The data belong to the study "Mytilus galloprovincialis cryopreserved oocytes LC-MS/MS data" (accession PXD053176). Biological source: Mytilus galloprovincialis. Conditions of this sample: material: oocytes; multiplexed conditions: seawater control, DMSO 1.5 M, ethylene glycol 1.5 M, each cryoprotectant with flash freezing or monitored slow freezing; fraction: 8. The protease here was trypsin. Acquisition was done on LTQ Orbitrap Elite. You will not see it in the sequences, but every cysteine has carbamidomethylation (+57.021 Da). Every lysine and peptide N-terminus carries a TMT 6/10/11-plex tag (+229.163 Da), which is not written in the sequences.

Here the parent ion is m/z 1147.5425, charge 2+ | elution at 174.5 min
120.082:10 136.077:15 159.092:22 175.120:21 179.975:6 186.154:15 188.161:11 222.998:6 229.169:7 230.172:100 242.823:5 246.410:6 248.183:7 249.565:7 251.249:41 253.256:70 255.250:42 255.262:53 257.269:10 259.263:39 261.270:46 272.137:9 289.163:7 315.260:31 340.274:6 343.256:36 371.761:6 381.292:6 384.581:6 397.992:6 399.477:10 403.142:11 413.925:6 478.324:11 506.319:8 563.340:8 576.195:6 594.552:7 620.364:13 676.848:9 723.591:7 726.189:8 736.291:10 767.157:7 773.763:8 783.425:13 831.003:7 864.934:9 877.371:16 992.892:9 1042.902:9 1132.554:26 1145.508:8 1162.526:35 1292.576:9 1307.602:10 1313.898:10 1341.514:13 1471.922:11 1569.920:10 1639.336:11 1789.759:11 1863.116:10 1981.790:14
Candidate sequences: {"LYGGYFSDWVCGGQWNR": "99%"}
Formula: C103[13C]4H145N26[15N]O28S; Calculated monoisotopic mass: 2293.0578 Da; Protein's organism: Mytilus galloprovincialis; Measured neutral mass: 2293.070 Da
Labelled peaks: 120.082 F immonium, 136.077 Y immonium, 159.092 W immonium, 175.120 y1, 230.172 whole tag, 272.137 y2-NH3, 289.163 y2, 315.260 a1, 343.256 b1, 403.142 int(CGGQ), 478.324 a2, 506.319 b2, 563.340 b3, 620.364 b4, 783.425 b5, 877.371 y7, 1132.554 b8, 1145.508 y9-NH3, 1162.526 y9